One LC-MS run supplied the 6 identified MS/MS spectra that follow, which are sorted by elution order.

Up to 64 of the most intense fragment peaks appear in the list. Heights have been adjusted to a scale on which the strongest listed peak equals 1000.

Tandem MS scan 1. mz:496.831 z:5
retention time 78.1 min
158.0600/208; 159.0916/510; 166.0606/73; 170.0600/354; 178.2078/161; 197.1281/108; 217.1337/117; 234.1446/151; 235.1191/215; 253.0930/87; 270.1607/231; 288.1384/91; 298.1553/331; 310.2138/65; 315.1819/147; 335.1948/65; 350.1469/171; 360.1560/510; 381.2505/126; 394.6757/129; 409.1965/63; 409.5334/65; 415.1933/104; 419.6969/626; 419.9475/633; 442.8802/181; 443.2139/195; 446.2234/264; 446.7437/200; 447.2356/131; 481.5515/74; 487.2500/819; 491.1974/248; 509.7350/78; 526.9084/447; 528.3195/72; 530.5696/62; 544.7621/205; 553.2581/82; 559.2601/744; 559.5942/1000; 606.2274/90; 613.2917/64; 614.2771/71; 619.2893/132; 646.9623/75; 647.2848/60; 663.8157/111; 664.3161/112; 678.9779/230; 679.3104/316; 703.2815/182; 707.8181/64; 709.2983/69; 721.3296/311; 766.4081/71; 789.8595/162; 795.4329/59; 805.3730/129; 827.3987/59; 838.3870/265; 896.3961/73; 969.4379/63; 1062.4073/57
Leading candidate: WKMPFDPHDTHDSRFYWSK (0.99)
Peaks accounted for:
- 159.09: Imm-W
- 234.14: y2
- 235.12: internal-PH
- 253.09: internal-HD
- 298.16: b2-NH3
- 315.18: b2
- 350.15: internal-DPH
- 360.16: internal-PFD
- 394.68: b6-NH3++
- 409.20: y9+++
- 409.53: y9+++ M+1
- 442.88: y10+++
- 443.21: y10+++ M+1
- 446.22: b3
- 487.25: y7++
- 491.20: internal-MPFD
- 526.91: y12+++
- 544.76: y8++
- 559.26: y13+++
- 559.59: y13+++ M+1
- 613.29: y9++
- 663.82: y10++
- 664.32: y10++ M+1
- 678.98: y16+++
- 679.31: y16+++ M+1
- 703.28: internal-PHDTHD
- 709.30: internal-PFDPHD
- 721.33: y11++
- 789.86: y12++
- 805.37: b6
- 838.39: y13++
- 969.44: y15++

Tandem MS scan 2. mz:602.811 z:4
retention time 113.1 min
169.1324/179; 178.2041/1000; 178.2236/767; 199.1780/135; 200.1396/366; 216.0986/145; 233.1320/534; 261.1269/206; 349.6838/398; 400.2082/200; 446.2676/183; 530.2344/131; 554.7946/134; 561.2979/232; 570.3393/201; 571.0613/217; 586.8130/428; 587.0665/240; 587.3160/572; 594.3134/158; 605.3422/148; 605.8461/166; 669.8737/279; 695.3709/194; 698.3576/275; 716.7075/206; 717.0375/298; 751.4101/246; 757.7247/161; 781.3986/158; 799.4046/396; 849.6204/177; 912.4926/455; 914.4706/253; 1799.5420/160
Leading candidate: M[Oxidation]LEEIM[Oxidation]KYEALILTHDASIR (0.90)
Peaks accounted for:
- 233.13: a2
- 261.13: b2
- 349.68: y6++
- 400.21: y7++
- 446.27: y4
- 561.30: y5
- 586.81: p-CH4SO++++
- 587.07: p-CH4SO++++ M+1
- 587.32: p-CH4SO++++ M+2
- 605.34: y11++
- 605.85: y11++ M+1
- 669.87: y12++
- 698.36: y6
- 716.71: y18+++
- 717.04: y18+++ M+1
- 751.41: y13++
- 781.40: y7-H2O
- 799.40: y7
- 912.49: y8

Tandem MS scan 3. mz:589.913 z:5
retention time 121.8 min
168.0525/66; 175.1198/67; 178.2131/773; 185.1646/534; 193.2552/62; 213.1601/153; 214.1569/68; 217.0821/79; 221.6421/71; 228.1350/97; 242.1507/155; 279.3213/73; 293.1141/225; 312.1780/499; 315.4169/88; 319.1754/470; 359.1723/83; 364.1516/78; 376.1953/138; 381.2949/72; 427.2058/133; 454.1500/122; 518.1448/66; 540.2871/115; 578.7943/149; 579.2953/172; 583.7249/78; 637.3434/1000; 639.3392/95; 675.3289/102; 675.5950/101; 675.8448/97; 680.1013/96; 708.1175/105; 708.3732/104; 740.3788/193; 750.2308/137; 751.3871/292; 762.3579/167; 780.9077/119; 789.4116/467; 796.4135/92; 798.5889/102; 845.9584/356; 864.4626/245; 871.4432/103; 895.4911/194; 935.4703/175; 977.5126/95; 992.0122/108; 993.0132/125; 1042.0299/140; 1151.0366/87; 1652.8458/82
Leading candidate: VLQIEKEGAIHTEELVYELNPLDHR (0.90)
Peaks accounted for:
- 175.12: y1
- 185.16: a2
- 213.16: b2
- 214.16: internal-LQ-CO
- 228.14: internal-LN
- 242.15: internal-LQ
- 293.11: internal-YE
- 312.18: y2
- 319.18: y5++
- 376.20: y6++
- 427.21: y3
- 540.29: y4
- 578.79: y9++
- 579.30: y9++ M+1
- 637.34: y5
- 740.38: y12-H2O++
- 751.39: y6
- 780.91: b14-NH3++
- 789.41: b14++
- 845.96: b15++
- 864.46: y7
- 895.49: b16++

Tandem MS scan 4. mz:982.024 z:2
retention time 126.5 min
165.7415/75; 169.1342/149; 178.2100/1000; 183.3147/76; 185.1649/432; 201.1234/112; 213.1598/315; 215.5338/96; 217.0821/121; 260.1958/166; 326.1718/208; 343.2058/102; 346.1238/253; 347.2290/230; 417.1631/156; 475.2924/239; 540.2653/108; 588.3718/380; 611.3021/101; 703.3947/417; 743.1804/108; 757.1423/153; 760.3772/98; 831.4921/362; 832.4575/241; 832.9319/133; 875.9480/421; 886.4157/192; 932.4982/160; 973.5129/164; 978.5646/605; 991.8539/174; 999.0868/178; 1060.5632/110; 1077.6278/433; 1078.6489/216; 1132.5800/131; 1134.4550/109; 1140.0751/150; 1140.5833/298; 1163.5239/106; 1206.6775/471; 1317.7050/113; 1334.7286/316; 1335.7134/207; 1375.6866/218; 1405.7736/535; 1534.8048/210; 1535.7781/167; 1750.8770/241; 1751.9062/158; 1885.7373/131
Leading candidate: VLSEEAQEVFKDIQSLK (0.99)
Peaks accounted for:
- 185.16: a2
- 201.12: internal-LS
- 213.16: b2
- 217.08: internal-SE
- 260.20: y2
- 346.12: internal-SEE
- 347.23: y3
- 417.16: internal-SEEA
- 475.29: y4
- 540.27: b5-H2O
- 588.37: y5
- 611.30: b6-H2O
- 703.39: y6
- 831.49: y7
- 875.95: y15++
- 886.42: b8
- 932.50: y16++
- 973.51: p-NH3++
- 978.56: y8
- 1077.63: y9
- 1206.68: y10
- 1317.71: y11-NH3
- 1334.73: y11
- 1375.69: b12
- 1405.77: y12
- 1534.80: y13
- 1750.88: y15

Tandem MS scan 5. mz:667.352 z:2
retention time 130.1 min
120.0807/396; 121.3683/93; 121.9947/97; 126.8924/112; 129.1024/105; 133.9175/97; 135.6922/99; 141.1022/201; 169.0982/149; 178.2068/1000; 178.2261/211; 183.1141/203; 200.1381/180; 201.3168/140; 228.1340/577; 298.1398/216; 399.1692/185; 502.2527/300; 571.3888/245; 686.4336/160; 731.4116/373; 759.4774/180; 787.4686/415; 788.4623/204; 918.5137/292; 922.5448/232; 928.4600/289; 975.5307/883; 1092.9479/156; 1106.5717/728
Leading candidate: LNMGMTDLLGLR (0.90)
Peaks accounted for:
- 200.14: a2
- 228.13: b2
- 399.17: b4-NH3
- 571.39: y5
- 787.47: y7
- 918.51: y8
- 975.53: y9
- 1106.57: y10

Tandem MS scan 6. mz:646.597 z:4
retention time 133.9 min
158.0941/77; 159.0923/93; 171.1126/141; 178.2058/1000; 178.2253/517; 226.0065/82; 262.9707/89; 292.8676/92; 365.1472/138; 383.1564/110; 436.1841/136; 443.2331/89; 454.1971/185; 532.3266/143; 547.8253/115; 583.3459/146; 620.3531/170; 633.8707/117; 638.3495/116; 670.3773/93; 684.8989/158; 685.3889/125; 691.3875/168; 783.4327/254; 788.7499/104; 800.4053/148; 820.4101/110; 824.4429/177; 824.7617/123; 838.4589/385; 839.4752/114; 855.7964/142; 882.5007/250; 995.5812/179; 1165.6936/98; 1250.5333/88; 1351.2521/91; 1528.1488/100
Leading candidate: LGAWEKDLSSETTAVLVNHMLLR (0.90)
Peaks accounted for:
- 158.09: y1-NH3
- 159.09: Imm-W
- 171.11: b2
- 532.33: y4
- 547.83: y9++
- 583.35: y10++
- 633.87: y11++
- 783.43: y6
- 800.41: b7
- 882.50: y7
- 995.58: y8
- 1165.69: y10

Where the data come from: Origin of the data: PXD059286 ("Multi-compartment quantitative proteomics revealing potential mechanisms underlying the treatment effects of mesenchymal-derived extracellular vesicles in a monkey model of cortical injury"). This one is from Macaca mulatta. The sample: material: depleted plasma; health: cortical injury of primary motor cortex; time: 14 days after injury (before second infusion). Proteins were cut into peptides with trypsin. Tandem mass spectra were obtained on Orbitrap Fusion Lumos by means of HCD fragmentation.